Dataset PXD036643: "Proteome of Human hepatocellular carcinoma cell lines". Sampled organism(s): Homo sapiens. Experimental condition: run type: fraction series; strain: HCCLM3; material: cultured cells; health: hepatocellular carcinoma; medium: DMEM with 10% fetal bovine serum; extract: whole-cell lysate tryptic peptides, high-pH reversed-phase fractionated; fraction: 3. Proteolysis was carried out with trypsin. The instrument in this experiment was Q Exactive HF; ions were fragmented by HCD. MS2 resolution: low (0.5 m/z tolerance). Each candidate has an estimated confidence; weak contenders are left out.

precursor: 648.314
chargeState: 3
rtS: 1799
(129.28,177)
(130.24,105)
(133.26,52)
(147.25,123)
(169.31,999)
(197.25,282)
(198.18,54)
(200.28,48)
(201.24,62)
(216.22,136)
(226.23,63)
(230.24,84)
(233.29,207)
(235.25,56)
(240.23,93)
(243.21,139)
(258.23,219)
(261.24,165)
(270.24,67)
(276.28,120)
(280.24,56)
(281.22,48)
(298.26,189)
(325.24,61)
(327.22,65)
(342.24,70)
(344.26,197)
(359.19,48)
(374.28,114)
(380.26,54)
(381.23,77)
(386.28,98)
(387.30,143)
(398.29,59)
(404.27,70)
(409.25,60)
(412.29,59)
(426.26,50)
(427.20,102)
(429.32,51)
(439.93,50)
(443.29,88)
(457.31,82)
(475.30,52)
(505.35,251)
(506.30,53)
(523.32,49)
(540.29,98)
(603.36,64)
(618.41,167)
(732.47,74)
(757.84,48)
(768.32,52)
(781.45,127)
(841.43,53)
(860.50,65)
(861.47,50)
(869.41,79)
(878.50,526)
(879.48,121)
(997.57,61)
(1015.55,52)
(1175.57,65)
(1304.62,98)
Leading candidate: PVTNQVEC(cam)HPYLTQEK (confidence 99%)
PTMs: carbamidomethylation on C8; Theoretical neutral mass: 1941.9255 Da; Bond coverage: 14 of 15; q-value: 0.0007; Neutral mass: 1941.920 Da; Residues whose order the peaks leave open: P1-V2
Fragment matches: [(169.31, "a2+"), (878.50, "y7+"), (197.25, "b2+"), (505.35, "y4+"), (258.23, "y2-H2O+"), (298.26, "b3+"), (618.41, "y5+"), (387.30, "y3-NH3+"), (781.45, "y6+"), (147.25, "y1+"), (879.48, "y7+ 13C"), (276.28, "y2+"), (386.28, "y3-H2O+"), (1304.62, "y10+"), (540.29, "b5+"), (404.27, "y3+"), (270.24, "a3+"), (1175.57, "y9+"), (860.50, "y7-H2O+"), (997.57, "y8-H2O+"), (412.29, "b4+"), (280.24, "b3-H2O+"), (506.30, "y4+ 13C"), (768.32, "b7+"), (1015.55, "y8+"), (439.93, "y7++"), (523.32, "b5-NH3+")]